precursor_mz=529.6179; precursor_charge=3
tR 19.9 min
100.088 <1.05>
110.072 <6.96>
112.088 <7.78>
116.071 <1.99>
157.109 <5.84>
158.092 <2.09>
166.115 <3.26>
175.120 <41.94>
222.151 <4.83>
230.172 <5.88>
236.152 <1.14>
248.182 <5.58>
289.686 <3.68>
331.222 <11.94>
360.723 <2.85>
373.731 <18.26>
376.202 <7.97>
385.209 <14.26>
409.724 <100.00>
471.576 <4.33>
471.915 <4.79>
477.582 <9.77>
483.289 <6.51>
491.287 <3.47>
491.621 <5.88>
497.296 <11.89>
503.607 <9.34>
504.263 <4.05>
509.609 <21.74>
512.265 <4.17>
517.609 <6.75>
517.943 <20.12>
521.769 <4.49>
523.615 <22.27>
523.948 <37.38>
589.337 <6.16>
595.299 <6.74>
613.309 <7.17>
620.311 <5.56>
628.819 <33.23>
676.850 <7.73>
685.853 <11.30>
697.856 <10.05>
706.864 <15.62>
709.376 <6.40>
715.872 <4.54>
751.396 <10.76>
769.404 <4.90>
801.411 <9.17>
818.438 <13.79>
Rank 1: [+229.1629]-GRYPDHSVDRR (95%)
Modified residues: a TMT 6/10/11-plex tag on the N-terminus
Chemical formula: C64[13C]4H108N23[15N]O20
Theoretical neutral mass: 1585.8276 Da
Explained intensity: 67%
Backbone bonds with an ion: 5 of 10
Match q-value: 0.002
Source protein: Scaffold attachment factor B1 (SAFB, Q15424)
Position in protein: 755-765
Organism: Homo sapiens
Neutral mass: 1585.832 Da
Residues the ladder does not order: G1-R2, Y3-D5, H6-S7, V8-D9
Ion assignments:
- immonium H, 110.072
- immonium R-NH3, 112.088
- y1-H2O, 157.109
- y1-NH3, 158.092
- y2 2+, 166.115
- y1, 175.120
- b2 2+, 222.151
- tag ion, 230.172
- y2, 331.222
- y6-H2O 2+, 376.202
- y6 2+, 385.209
- b5 2+, 409.724
- b7 2+, 521.769
- p-H2O 3+, 523.615
- p-NH3 3+, 523.948
- b3-NH3, 589.337
- b9-NH3 2+, 620.311
- b9 2+, 628.819
- b10-H2O 2+, 697.856
- b10 2+, 706.864
- y6-H2O, 751.396
- y6, 769.404
- b5-NH3, 801.411
- b5, 818.438

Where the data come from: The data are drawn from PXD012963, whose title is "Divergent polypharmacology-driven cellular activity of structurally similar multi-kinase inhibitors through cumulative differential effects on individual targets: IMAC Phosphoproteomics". Sample species: Homo sapiens. Sample conditions: strain: NCI-H1155; material: cells; health: lung cancer cell line; dose: 1 µM; time: 3 h; extract: IMAC phosphopeptide enrichment; tmt channels: DMSO vehicle, foretinib, cabozantinib (duplicates each). Cleaved with trypsin. MS/MS acquired on Q Exactive.